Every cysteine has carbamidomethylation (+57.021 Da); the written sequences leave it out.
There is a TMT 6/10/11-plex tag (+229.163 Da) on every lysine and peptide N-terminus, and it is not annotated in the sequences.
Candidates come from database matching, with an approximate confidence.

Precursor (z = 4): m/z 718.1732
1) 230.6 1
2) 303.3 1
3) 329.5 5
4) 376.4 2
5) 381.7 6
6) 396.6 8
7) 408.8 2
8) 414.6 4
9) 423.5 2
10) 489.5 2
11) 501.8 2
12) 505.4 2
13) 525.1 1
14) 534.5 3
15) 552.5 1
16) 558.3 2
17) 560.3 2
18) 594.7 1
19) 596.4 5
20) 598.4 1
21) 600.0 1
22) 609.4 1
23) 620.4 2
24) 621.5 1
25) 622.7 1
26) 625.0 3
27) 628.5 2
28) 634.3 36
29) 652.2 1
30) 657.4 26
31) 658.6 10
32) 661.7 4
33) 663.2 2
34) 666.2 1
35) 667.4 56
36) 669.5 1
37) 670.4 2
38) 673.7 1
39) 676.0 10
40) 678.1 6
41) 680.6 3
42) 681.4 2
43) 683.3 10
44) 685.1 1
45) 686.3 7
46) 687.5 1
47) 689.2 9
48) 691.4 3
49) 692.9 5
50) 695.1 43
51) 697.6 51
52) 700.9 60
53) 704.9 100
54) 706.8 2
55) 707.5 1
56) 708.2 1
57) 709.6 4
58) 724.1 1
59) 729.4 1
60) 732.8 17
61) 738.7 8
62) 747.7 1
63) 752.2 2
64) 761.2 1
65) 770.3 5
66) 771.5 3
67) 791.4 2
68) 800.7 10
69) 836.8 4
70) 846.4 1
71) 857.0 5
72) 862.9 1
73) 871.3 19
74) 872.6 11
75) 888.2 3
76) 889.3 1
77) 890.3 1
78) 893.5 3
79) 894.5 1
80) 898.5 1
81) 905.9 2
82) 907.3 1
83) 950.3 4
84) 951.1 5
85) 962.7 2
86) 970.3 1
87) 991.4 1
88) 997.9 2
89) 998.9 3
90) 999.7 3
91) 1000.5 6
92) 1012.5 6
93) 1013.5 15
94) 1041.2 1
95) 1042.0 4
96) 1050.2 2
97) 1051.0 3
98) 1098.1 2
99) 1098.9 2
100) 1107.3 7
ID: DKLKSELVANNVTLPAGEQR
Confidence: 90%
Mods: only the fixed ones
Mass error: -0.2 ppm
Matched intensity: 41%
Cleavages seen: 6 of 19
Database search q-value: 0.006
Protein match: Lamina-associated polypeptide 2, isoform alpha (TMPO, P42166)
Organism: Homo sapiens
Peak identities: [(560.3, "y(5)"), (634.3, "b(11)(3+)"), (657.4, "y(6)"), (658.6, "y(6) isotope"), (667.4, "b(12)(3+)"), (676.0, "y(13)-H2O(2+)"), (695.1, "b(6)(2+)"), (700.9, "b(13)(3+)"), (738.7, "b(14)(3+)"), (770.3, "y(7)"), (771.5, "y(7) isotope"), (871.3, "y(8)"), (1107.3, "b(14)(2+)")]

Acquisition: organism=Homo sapiens. Conditions of this sample: run type: fraction series; material: hiPSC-derived pancreatic endocrine cells and adult pancreatic islets (mixed in TMT pool); extract: basic pH reversed-phase peptide fraction. Protease: trypsin. The fragmentation method was CID, and the measurements were made on Orbitrap Fusion. Fragment m/z values are accurate only to about 0.5.